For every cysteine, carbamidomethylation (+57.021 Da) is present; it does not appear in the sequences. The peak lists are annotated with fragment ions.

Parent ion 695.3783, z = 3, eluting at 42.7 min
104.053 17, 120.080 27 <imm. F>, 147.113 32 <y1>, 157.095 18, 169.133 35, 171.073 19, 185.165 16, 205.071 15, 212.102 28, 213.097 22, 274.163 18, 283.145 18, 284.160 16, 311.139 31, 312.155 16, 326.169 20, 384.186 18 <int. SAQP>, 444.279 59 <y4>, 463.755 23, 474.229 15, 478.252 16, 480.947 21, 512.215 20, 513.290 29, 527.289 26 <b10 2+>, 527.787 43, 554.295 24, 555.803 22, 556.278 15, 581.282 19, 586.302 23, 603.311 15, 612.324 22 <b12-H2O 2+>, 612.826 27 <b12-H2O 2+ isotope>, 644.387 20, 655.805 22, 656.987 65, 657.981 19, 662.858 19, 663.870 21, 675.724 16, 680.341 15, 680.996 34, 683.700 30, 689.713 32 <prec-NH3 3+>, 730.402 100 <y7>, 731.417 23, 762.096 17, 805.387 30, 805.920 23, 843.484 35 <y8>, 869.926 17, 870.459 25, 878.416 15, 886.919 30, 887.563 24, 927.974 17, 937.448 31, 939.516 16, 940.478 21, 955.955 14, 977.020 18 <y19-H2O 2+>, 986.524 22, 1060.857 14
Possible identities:
#1 LGFDTLHGLVSTLSAQPSLK, 0.90
Mods: none
Theoretical neutral mass: 2083.1314 Da
Error: -8.8 ppm
Share of listed intensity explained: 25%
Bonds covered: 5 of 19
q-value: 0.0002
From protein: Carbohydrate-responsive element-binding protein (MLXIPL, Q9NP71)
Residues: 667-686
Protein's organism: Homo sapiens

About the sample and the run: The sample comes from Homo sapiens. Recorded for this sample: strain: HepaRG; material: differentiated HepaRG cells; genotype: vector control. For digestion, trypsin was used. Measurements were performed with 6550 iFunnel Q-TOF LC/MS as the instrument.